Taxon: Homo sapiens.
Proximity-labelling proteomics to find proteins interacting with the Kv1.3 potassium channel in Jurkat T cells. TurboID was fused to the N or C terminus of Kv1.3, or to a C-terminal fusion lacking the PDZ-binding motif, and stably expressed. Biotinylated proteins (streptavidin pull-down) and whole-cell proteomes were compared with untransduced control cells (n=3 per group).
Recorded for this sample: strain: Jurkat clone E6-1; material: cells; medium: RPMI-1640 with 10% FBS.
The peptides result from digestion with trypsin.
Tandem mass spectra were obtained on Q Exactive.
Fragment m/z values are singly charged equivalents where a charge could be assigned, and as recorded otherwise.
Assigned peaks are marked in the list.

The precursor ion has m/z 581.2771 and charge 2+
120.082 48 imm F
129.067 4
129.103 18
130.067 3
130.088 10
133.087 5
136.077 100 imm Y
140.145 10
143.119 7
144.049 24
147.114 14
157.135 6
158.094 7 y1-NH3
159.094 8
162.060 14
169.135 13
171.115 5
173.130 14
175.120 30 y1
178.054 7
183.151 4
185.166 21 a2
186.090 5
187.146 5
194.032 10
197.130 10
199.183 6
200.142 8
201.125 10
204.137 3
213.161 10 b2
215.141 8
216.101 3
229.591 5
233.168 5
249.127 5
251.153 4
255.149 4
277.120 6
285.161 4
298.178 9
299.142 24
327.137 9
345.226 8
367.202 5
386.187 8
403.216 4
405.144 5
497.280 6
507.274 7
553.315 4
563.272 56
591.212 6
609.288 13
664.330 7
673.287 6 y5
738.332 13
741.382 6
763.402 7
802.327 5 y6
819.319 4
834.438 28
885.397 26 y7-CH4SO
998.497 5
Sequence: VLFEYM[+15.9949]MGR (confidence 60%) / VLFEYMM[+15.9949]GR (confidence 35%)
The peaks do not settle the modification site.
Source protein: Golgin subfamily A member 4 (GOLGA4, Q13439)
Position in protein: 2181-2189
Taxon: Homo sapiens